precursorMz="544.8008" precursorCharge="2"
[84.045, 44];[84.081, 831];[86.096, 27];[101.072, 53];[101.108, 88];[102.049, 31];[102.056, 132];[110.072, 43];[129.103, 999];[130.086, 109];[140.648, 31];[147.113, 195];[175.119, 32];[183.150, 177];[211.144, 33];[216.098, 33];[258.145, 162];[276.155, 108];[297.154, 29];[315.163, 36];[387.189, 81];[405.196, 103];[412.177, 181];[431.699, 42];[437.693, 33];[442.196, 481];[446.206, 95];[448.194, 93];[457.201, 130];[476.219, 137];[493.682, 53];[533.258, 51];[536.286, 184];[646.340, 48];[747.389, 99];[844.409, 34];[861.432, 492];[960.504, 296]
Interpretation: KVNTLQEEK, probability 0.99
Theoretical neutral mass: 1087.5873 Da
Explained intensity: 72%
Cleavages seen: 8 of 8
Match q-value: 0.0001
Protein's organism: Homo sapiens
Order not shown by the fragments: none
Assignments:
[84.045, 44] (imm E-H2O);[84.081, 831] (imm K-NH3);[86.096, 27] (imm L/I);[101.072, 53] (imm Q);[101.108, 88] (a1);[102.049, 31] (?);[102.056, 132] (imm E);[110.072, 43] (?);[129.103, 999] (y1-H2O);[130.086, 109] (y1-NH3);[140.648, 31] (?);[147.113, 195] (y1);[175.119, 32] (?);[183.150, 177] (?);[211.144, 33] (b2-NH3);[216.098, 33] (?);[258.145, 162] (y2-H2O);[276.155, 108] (y2);[297.154, 29] (?);[315.163, 36] (y5-NH3^2+);[387.189, 81] (y3-H2O);[405.196, 103] (y3);[412.177, 181] (?);[431.699, 42] (?);[437.693, 33] (?);[442.196, 481] (?);[446.206, 95] (?);[448.194, 93] (?);[457.201, 130] (?);[476.219, 137] (?);[493.682, 53] (?);[533.258, 51] (y4);[536.286, 184] (precursor-NH3^2+);[646.340, 48] (y5);[747.389, 99] (y6);[844.409, 34] (y7-NH3);[861.432, 492] (y7);[960.504, 296] (y8)

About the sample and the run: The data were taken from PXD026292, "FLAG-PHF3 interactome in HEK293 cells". Sample: Homo sapiens. Sample conditions: strain: HEK293T; material: cells (anti-FLAG immunoprecipitate); time: 48 h after transfection; extract: glycine eluate, trypsin digest. The proteins were cleaved with trypsin. The peptide ions were fragmented by HCD; the mass spectrometer was Q Exactive.